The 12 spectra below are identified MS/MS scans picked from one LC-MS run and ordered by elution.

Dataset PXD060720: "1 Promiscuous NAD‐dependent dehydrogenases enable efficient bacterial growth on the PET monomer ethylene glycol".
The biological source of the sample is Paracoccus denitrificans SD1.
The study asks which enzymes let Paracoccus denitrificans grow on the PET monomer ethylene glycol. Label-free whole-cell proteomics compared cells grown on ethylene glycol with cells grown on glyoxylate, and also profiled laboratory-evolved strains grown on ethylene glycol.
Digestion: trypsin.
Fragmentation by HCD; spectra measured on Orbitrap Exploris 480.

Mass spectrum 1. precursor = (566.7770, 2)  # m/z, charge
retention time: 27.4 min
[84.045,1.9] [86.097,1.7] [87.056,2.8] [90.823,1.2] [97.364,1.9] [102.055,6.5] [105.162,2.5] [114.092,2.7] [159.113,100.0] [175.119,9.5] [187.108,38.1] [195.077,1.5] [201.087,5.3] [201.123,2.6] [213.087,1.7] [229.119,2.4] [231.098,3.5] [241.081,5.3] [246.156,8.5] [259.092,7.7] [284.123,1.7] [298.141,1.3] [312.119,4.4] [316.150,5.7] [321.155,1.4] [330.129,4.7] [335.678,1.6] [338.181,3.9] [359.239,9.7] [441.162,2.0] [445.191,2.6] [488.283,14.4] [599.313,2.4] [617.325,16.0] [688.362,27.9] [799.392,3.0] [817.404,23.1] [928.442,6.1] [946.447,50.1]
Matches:
#1 SVEEAEELAR 99%
Modified residues: none
Protein match: Succinate--CoA ligase [ADP-forming] subunit beta (sucC, A1AZH7)
Residues: 75-84
Species: Paracoccus denitrificans
Identified fragments: y1 (175.119), y2 (246.156), y3 (359.239), y4 (488.283), y5 (617.325), y6 (688.362), y7 (817.404), y8 (946.447), b2 (187.108), b3 (316.150), b4 (445.191), y5-H2O (599.313), y6-H2O^2+ (335.678), y7-H2O (799.392), y8-H2O (928.442), b3-H2O (298.141), a2 (159.113), internal EA (201.087), internal VE-CO (201.123), internal VE (229.119), internal EE-CO (231.098), internal EE-H2O (241.081), internal EE (259.092), internal EEA-H2O (312.119), internal EEA (330.129), immonium E-H2O (84.045), immonium L/I (86.097), immonium E (102.055)

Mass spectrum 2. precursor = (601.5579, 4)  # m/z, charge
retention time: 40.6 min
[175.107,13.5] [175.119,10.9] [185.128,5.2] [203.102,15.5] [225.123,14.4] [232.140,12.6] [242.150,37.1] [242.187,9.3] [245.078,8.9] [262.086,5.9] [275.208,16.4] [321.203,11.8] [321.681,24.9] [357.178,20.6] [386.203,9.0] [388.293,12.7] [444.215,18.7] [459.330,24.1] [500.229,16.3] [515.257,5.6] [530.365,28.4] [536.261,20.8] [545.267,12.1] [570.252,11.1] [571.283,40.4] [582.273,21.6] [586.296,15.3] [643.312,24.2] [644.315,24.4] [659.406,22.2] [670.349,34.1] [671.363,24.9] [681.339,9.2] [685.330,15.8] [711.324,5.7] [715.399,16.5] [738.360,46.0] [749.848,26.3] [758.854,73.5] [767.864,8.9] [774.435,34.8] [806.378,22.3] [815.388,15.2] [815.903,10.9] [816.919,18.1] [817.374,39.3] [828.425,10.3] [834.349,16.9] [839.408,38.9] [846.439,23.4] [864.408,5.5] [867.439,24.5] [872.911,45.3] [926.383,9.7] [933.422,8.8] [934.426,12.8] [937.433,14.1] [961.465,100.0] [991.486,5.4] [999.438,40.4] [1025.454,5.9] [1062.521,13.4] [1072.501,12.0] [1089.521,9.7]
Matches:
#1 AVRDEVTGYAHSTEIDEAALKK 99%
Modified residues: none
Protein match: Metalloprotease TldD (Pden_4322, A1BA42)
Residues: 72-93
Species: Paracoccus denitrificans
Identified fragments: y2 (275.208), y3 (388.293), y4 (459.330), y5 (530.365), y6 (659.406), y7 (774.435), y12^2+ (671.363), y15^2+ (816.919), y16^2+ (867.439), b5 (571.283), b6 (670.349), b7^2+ (386.203), b8 (828.425), b9 (991.486), b10 (1062.521), b14^2+ (758.854), b15^2+ (815.388), b16^2+ (872.911), b16^3+ (582.273), b17^2+ (937.433), y6-H2O^2+ (321.203), b13-H2O^2+ (685.330), b14-H2O^2+ (749.848), b16-NH3^2+ (864.408), internal AL (185.128), internal LK (242.187), internal DE (245.078)

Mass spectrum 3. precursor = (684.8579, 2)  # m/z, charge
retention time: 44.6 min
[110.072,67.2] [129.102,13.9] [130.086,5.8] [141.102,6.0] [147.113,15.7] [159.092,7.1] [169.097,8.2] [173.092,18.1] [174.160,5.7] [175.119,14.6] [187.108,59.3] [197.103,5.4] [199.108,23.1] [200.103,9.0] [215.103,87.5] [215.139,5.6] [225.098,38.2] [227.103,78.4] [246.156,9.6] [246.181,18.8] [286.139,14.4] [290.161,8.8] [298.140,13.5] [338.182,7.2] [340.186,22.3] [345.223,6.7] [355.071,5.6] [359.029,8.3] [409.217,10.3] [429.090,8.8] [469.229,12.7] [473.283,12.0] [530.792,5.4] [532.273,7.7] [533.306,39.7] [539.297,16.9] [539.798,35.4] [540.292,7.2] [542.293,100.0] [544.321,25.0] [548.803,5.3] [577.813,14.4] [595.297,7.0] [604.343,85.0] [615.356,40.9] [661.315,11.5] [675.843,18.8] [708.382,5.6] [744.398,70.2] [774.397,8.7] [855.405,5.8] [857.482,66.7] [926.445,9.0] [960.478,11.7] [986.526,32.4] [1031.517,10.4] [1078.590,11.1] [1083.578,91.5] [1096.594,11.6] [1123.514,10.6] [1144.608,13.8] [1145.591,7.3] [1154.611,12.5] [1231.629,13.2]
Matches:
#1 DVAPEIEAAQVAR 99%
Modified residues: none
Protein match: tRNA threonylcarbamoyladenosine biosynthesis protein TsaE (Pden_2797, A1B5T7)
Residues: 374-386
Species: Paracoccus denitrificans
Identified fragments: y1 (175.119), y2 (246.156), y3 (345.223), y4 (473.283), y5 (544.321), y6 (615.356), y7 (744.398), y8 (857.482), y9 (986.526), y10 (1083.578), y10^2+ (542.293), y11 (1154.611), y11^2+ (577.813), b2 (215.103), b3 (286.139), a2 (187.108), internal AP-CO (141.102), internal AP (169.097), internal PE-CO (199.108), internal AQ (200.103), internal PE (227.103), internal APE (298.140), internal PEI (340.186), internal PEIE (469.229)
Probably co-isolated: HSLAWIEGNDVK (2+, m/z 684.85): y1 (147.113), b2 (225.098), y2 (246.181), b3 (338.182), b4 (409.217), y5 (532.273), b5 (595.297), y6 (661.315), b6 (708.382), y7 (774.397), y8 (960.478), y9 (1031.517), b10 (1123.514), y11 (1231.629)

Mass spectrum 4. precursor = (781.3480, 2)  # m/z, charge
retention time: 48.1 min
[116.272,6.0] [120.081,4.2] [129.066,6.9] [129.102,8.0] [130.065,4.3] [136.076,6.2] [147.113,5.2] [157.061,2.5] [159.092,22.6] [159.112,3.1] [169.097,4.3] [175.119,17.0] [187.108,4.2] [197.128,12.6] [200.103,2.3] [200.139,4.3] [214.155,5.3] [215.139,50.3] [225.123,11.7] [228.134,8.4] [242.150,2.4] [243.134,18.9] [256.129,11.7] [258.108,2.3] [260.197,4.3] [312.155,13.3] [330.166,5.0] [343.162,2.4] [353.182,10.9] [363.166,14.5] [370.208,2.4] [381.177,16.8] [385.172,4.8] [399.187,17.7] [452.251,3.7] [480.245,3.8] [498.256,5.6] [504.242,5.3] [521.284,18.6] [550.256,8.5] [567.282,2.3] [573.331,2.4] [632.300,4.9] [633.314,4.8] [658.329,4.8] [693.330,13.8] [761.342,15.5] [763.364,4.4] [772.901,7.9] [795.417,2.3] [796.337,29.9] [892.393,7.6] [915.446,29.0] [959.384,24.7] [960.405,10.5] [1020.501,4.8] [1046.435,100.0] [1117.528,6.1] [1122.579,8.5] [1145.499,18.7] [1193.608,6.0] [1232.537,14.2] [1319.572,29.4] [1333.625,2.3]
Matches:
#1 EISSVSYCGDFQAR 90%
Protein match: Serine--tRNA ligase (serS, A1B4S2)
Residues: 349-362
Species: Paracoccus denitrificans
Identified fragments: y1 (175.119), y4 (521.284), y6 (693.330), y7 (796.337), y9 (1046.435), y10 (1145.499), y11 (1232.537), y12 (1319.572), b2 (243.134), b3 (330.166), b2-H2O (225.123), b3-H2O (312.155), b4-H2O (399.187), b5-H2O (498.256), a2 (215.139), internal SV-CO (159.112), internal SV-H2O (169.097), internal SV (187.108), internal QA (200.103), immonium F (120.081), immonium Y (136.076)
Probably co-isolated: QLQAYGESLGGVNVK (2+, m/z 781.91): y1 (147.113), b2 (242.150), b3 (370.208), y6 (573.331), y11 (1122.579), y12 (1193.608)

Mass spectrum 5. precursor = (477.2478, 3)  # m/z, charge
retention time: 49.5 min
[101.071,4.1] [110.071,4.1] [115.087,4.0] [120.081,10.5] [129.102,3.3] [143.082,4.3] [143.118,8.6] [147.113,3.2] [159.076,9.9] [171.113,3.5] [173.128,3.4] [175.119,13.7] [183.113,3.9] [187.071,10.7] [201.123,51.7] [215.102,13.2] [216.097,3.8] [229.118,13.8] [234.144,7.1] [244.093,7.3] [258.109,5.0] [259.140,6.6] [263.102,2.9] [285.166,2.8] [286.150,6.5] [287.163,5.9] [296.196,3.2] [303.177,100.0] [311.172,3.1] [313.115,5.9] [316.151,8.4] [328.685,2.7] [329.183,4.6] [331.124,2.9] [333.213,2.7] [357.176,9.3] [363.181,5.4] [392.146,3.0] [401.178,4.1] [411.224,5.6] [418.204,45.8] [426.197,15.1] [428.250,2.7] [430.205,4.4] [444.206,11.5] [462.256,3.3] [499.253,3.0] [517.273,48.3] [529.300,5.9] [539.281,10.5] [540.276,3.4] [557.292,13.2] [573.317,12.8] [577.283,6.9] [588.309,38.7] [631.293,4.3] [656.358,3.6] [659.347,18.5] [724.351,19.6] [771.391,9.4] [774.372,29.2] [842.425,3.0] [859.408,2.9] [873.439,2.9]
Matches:
#1 LDQSLVDAAVDQR 99%
Modified residues: none
Protein match: ATP synthase subunit b (atpF, A1B617)
Residues: 197-209
Species: Paracoccus denitrificans
Identified fragments: y1 (175.119), y2 (303.177), y3 (418.204), y4 (517.273), y4^2+ (259.140), y5 (588.309), y6 (659.347), y7 (774.372), y8 (873.439), b2 (229.118), b3 (357.176), b4 (444.206), b5 (557.292), b6 (656.358), b7 (771.391), b8 (842.425), y2-H2O (285.166), y2-NH3 (286.150), y3-NH3 (401.178), b4-H2O (426.197), b5-H2O (539.281), a2 (201.123), a3 (329.183), a5 (529.300), internal AA-CO (115.087), internal AA (143.082), internal AV-CO (143.118), internal DA-CO (159.076), internal AV (171.113), internal DA (187.071), internal VD (215.102), internal QS (216.097), internal DQ (244.093), internal DAA (258.109), internal DQS-H2O (313.115), internal DQS (331.124), internal QSLV (428.250), immonium Q (101.071)
Probably co-isolated: GHLHADLDPLGMR (3+, m/z 477.91): y3 (363.181), y5 (573.317), b6 (631.293), b8 (859.408)

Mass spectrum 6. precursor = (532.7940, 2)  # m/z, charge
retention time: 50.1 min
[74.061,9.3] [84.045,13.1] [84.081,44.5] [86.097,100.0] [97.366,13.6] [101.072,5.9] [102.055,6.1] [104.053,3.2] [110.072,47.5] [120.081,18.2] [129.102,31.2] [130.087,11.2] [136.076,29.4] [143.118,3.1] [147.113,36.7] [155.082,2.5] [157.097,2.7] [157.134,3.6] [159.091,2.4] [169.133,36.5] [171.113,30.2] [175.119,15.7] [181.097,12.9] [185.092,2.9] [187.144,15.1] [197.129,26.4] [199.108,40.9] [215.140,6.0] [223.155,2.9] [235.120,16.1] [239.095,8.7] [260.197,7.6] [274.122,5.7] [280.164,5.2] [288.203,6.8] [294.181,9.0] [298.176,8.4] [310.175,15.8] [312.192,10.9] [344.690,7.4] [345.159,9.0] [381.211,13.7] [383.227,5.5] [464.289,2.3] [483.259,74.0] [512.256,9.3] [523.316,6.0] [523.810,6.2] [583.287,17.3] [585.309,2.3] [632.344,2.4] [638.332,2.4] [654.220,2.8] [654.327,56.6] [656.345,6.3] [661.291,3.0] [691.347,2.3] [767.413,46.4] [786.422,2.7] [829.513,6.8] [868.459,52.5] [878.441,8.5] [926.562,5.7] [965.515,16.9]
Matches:
#1 VPTIAAMAYK 99%
Modified residues: none
Protein match: Citrate synthase (Pden_3716, A1B8D9)
Residues: 170-179
Species: Paracoccus denitrificans
Identified fragments: y1 (147.113), y2 (310.175), y3 (381.211), y4 (512.256), y5 (583.287), y6 (654.327), y7 (767.413), y8 (868.459), y9 (965.515), y9^2+ (483.259), b2 (197.129), b3 (298.176), y1-H2O (129.102), y1-NH3 (130.087), b3-H2O (280.164), b5-H2O (464.289), a2 (169.133), internal PT-CO (171.113), internal PT-H2O (181.097), internal TI-CO (187.144), internal PT (199.108), internal TI (215.140), internal AAM (274.122), internal PTI-H2O (294.181), internal PTI (312.192), internal AAMA (345.159), internal PTIA (383.227), internal PTIAAM (585.309), immonium T (74.061), immonium K-NH3 (84.081), immonium L/I (86.097), immonium M (104.053), immonium Y (136.076)

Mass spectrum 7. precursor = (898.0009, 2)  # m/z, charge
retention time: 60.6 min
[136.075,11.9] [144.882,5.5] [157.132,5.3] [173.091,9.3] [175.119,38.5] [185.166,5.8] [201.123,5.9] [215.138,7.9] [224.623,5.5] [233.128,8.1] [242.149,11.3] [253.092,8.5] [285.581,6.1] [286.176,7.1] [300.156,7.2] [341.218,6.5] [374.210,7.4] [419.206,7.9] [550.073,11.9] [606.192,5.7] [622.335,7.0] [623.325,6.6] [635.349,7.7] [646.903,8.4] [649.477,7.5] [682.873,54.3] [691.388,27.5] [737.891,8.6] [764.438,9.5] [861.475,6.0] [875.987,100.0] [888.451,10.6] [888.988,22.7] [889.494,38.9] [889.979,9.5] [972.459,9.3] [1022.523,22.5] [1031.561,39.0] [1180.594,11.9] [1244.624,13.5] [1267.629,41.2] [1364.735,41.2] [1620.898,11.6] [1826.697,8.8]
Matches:
#1 TALQPPRPGGVTLAFGGR 90%
Modified residues: none
Protein match: Asparaginase (Pden_4244, A1B9W4)
Residues: 146-163
Species: Paracoccus denitrificans
Identified fragments: y1 (175.119), y11 (1031.561), y14^2+ (691.388), b2 (173.091), b3 (286.176), b7 (764.438), y4-NH3 (419.206), y14-NH3 (1364.735), y14-NH3^2+ (682.873), precursor-H2O^2+ (888.988), precursor-NH3^2+ (889.494), internal VT (201.123), internal TL (215.138), internal LQ (242.149)

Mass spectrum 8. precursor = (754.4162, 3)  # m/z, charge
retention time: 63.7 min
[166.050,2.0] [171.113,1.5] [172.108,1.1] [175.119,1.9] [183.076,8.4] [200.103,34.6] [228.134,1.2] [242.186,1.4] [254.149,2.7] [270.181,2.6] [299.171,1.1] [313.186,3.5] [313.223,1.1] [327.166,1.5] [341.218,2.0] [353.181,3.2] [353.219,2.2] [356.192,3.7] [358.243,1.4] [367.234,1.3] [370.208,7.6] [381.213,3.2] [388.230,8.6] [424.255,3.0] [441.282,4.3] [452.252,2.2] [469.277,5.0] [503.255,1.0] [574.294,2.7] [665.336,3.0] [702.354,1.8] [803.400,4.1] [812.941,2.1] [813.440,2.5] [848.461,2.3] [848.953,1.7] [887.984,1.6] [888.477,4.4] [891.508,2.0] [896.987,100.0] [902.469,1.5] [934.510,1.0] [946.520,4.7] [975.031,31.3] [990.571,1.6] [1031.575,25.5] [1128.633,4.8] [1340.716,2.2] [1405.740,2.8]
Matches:
#1 AQIGVPAGARPDLLVTQADAAAR 99%
Modified residues: none
Protein match: Valine--tRNA ligase (valS, A1B4H8)
Residues: 894-916
Species: Paracoccus denitrificans
Identified fragments: y1 (175.119), y4 (388.230), y5 (503.255), y6 (574.294), y7 (702.354), y8 (803.400), y9 (902.469), y11 (1128.633), y13 (1340.716), y16^2+ (812.941), y17^2+ (848.461), y18^2+ (896.987), y19^2+ (946.520), y20^2+ (975.031), y21^2+ (1031.575), b2 (200.103), b3 (313.186), b4 (370.208), b5 (469.277), y18-H2O^2+ (887.984), y18-NH3^2+ (888.477), b2-NH3 (183.076), b4-NH3 (353.181), b5-NH3 (452.252), a2 (172.108), a5 (441.282), internal IG (171.113), internal GVP (254.149), internal IGV (270.181), internal QIG (299.171), internal IGVP (367.234), y16^2+ iso1 (813.440)

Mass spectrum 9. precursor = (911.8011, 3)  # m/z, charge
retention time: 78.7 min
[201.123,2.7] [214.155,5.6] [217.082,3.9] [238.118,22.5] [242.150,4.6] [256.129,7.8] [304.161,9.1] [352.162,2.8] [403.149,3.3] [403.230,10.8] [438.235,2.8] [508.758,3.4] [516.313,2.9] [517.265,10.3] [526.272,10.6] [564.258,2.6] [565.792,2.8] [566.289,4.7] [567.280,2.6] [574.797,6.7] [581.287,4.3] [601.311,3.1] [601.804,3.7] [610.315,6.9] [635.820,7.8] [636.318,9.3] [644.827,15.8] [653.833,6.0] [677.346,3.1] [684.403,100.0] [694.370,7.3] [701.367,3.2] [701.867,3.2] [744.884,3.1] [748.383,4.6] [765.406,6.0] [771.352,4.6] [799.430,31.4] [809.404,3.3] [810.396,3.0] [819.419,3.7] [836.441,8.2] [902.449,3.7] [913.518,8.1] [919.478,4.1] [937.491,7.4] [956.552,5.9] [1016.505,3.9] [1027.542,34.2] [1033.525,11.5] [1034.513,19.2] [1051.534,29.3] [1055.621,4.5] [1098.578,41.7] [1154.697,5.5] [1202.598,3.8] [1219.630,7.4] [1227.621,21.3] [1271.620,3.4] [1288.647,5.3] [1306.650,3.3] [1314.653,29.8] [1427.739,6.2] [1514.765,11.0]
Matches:
#1 QIAMHIAATNPASLSEADLDPALVER 99%
Modified residues: none
Protein match: Elongation factor Ts (tsf, A1B8E8)
Residues: 181-206
Species: Paracoccus denitrificans
Identified fragments: y2 (304.161), y3 (403.230), y4 (516.313), y6 (684.403), y7 (799.430), y9 (1027.542), y10 (1098.578), y11 (1227.621), y12 (1314.653), y13 (1427.739), y14 (1514.765), b2 (242.150), b5 (581.287), b6 (694.370), b7 (765.406), b8 (836.441), b9 (937.491), b10 (1051.534), b10^2+ (526.272), b11^2+ (574.797), b12 (1219.630), b12^2+ (610.315), b13 (1306.650), b13^2+ (653.833), b5-NH3 (564.258), b6-NH3 (677.346), b7-NH3 (748.383), b8-NH3 (819.419), b9-H2O (919.478), b10-H2O (1033.525), b10-NH3 (1034.513), b10-H2O^2+ (517.265), b11-H2O^2+ (565.792), b11-NH3^2+ (566.289), b12-NH3 (1202.598), b12-H2O^2+ (601.311), b12-NH3^2+ (601.804), b13-H2O (1288.647), b13-H2O^2+ (644.827), b14-H2O^2+ (701.367), b14-NH3^2+ (701.867), b15-H2O^2+ (744.884), b16-H2O^2+ (809.404), b25-NH3^2+ (1271.620), a2 (214.155), internal SL (201.123), internal SE (217.082), internal PAS-H2O (238.118), internal PAS (256.129), internal SEAD (403.149)

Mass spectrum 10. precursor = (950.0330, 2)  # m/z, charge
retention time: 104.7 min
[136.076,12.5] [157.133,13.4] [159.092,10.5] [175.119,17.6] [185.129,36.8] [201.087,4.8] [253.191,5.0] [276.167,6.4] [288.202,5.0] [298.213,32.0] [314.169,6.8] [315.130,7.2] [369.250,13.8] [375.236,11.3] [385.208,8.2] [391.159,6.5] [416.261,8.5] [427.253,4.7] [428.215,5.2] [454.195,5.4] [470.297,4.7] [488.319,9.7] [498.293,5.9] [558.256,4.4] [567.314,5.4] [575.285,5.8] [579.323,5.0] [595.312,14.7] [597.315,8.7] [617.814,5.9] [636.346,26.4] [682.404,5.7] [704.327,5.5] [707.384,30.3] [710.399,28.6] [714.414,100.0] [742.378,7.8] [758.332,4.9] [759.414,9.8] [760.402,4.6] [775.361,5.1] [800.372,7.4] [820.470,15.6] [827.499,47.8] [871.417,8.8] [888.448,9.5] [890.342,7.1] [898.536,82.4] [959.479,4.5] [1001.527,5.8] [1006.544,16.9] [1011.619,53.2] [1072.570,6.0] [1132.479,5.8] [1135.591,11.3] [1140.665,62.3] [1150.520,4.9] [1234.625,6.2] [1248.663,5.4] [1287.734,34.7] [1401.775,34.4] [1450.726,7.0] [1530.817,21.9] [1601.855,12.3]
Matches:
#1 ALLAENFEIALPEIVTR 99%
Modified residues: none
Protein match: Dual-specificity RNA methyltransferase RlmN (rlmN, A1B4Z8)
Residues: 78-94
Species: Paracoccus denitrificans
Identified fragments: y1 (175.119), y2 (276.167), y3 (375.236), y4 (488.319), y6 (714.414), y7 (827.499), y8 (898.536), y9 (1011.619), y10 (1140.665), y11 (1287.734), y12 (1401.775), y13 (1530.817), y14 (1601.855), b2 (185.129), b3 (298.213), b4 (369.250), b5 (498.293), b8 (888.448), b9 (1001.527), b10 (1072.570), b6-NH3 (595.312), b7-NH3 (742.378), b8-NH3 (871.417), a2 (157.133), a5 (470.297), internal AE (201.087), internal LAE (314.169), internal AEN (315.130), internal ENF (391.159), internal LLAE (427.253), internal LAEN (428.215)

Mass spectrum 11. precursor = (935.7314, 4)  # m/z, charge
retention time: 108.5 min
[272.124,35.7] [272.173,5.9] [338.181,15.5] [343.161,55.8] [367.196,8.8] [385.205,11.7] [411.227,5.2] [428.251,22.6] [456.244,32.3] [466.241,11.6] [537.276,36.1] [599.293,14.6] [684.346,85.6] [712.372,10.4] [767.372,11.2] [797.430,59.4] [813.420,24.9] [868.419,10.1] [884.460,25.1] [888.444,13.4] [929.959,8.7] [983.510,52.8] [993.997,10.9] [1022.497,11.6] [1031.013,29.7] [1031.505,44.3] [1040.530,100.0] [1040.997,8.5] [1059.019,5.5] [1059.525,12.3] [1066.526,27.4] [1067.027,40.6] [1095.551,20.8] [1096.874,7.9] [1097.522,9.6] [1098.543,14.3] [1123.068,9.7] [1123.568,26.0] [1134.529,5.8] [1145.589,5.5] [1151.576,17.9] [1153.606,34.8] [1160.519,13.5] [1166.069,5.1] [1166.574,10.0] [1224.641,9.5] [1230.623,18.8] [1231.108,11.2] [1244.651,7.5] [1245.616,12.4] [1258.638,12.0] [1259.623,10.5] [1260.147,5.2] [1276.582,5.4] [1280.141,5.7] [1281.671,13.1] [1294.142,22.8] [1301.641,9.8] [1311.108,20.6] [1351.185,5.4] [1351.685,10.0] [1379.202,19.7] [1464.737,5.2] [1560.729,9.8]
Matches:
#1 AAEALPAGNWHLANRPQGFDLTQGALGWLFAQYR 90%
Modified residues: none
Protein match: Leucyl aminopeptidase (Pden_2707, A1B5J7)
Residues: 88-121
Species: Paracoccus denitrificans
Identified fragments: y2 (338.181), y3 (466.241), y4 (537.276), y5 (684.346), y6 (797.430), y7 (983.510), y8 (1040.530), y9 (1153.606), y10 (1224.641), y11 (1281.671), y21^3+ (813.420), y29^3+ (1095.551), b3 (272.124), b4 (343.161), b5 (456.244), b20^2+ (1059.019), b24^2+ (1258.638), b25^2+ (1294.142), b27^2+ (1379.202), y25-NH3^2+ (1464.737), a5 (428.251), internal AEAL (385.205), internal EALP (411.227), b20^2+ iso1 (1059.525)

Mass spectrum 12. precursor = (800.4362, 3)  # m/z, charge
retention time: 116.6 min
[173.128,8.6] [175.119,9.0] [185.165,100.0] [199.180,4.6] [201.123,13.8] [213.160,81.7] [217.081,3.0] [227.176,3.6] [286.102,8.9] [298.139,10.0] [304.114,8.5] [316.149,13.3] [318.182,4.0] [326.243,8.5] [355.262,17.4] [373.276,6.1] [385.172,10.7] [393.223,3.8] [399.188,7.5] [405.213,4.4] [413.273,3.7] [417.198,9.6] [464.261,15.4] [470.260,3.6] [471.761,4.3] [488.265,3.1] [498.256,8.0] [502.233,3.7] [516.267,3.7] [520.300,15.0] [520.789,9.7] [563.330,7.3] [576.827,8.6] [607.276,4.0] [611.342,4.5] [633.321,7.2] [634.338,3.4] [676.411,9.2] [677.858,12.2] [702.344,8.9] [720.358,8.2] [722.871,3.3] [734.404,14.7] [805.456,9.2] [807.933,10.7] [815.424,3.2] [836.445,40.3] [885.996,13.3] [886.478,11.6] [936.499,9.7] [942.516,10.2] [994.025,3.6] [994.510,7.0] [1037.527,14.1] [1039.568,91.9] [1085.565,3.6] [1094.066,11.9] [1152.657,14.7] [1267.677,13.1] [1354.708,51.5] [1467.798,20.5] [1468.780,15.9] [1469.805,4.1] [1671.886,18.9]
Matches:
#1 VILSDTVGFISDLPHELVAAFR 99%
Modified residues: none
Protein match: GTPase HflX (hflX, A1B9J3)
Residues: 260-281
Species: Paracoccus denitrificans
Identified fragments: y1 (175.119), y3 (393.223), y4 (464.261), y5 (563.330), y6 (676.411), y7 (805.456), y8 (942.516), y8^2+ (471.761), y9 (1039.568), y10 (1152.657), y10^2+ (576.827), y11 (1267.677), y11^2+ (634.338), y12 (1354.708), y12^2+ (677.858), y13 (1467.798), y13^2+ (734.404), y14^2+ (807.933), y15 (1671.886), y15^2+ (836.445), y17^2+ (936.499), y18^2+ (994.025), y19^2+ (1037.527), y20^2+ (1094.066), b2 (213.160), b3 (326.243), b4 (413.273), y20-NH3^2+ (1085.565), b6-H2O (611.342), a2 (185.165), internal LS-CO (173.128), internal IL-CO (199.180), internal LS (201.123), internal DT (217.081), internal IL (227.176), internal SDT-H2O (286.102), internal LSD-H2O (298.139), internal SDT (304.114), internal LSD (316.149), internal GFI (318.182), internal TVGF (405.213), internal LSDT (417.198)